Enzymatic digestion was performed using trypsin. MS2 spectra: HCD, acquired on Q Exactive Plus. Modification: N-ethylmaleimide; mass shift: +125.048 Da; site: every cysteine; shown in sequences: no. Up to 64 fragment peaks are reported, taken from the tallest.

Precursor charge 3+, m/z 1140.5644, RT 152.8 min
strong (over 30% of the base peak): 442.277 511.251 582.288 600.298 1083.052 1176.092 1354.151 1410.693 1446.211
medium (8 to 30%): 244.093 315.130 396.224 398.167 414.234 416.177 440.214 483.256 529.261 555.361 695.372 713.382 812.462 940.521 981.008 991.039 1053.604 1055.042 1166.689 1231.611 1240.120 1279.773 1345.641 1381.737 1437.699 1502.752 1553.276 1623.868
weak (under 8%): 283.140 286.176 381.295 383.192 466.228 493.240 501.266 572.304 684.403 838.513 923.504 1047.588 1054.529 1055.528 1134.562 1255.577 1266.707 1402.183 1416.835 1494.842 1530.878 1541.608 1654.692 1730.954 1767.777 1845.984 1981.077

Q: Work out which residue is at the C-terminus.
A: That is arginine (R).

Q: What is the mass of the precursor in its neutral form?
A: M = (m/z − 1.00728) × 3 = 3418.671 Da.

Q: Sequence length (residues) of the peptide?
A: The peptide is 30 residues long.

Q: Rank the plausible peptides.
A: DAGATLAICQWGFDDEANHLLLQQELPAVR (confidence 99%)

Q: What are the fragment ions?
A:
mz,ion
244.093,b3
286.176,int(ATL)
315.130,b4
398.167,b5-H2O
416.177,b5
442.277,y4
501.266,a6
511.251,b6-H2O
529.261,b6
555.361,y5
572.304,a7
582.288,b7-H2O
600.298,b7
684.403,y6
695.372,b8-H2O
713.382,b8
812.462,y7
940.521,y8
981.008,y17++
1053.604,y9
1083.052,y19++
1134.562,precursor-H2O+++
1166.689,y10
1176.092,y20++
1231.611,y21-NH3++
1240.120,y21++
1255.577,b11
1279.773,y11
1345.641,y22-NH3++
1354.151,y22++
1402.183,y23-NH3++
1410.693,y23++
1416.835,y12
1437.699,y24-NH3++
1446.211,y24++
1502.752,y25++
1530.878,y13
1553.276,y26++
1730.954,y15
1845.984,y16

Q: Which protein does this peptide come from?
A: T-complex protein 1 subunit epsilon (CCT5, Q7KKI0), residues 295 to 324; the same sequence is also encoded elsewhere (other genes: 1).

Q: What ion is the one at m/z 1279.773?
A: m/z 1279.773 is labelled y11, which refers to the last 11 residues (LLLQQELPAVR), charge 1+.

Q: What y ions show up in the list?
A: y4, y5, y6, y7, y8, y9, y10, y11, y12, y13, y15, y16, y17, y19, y20, y21, y22, y23, y24, y25 and y26.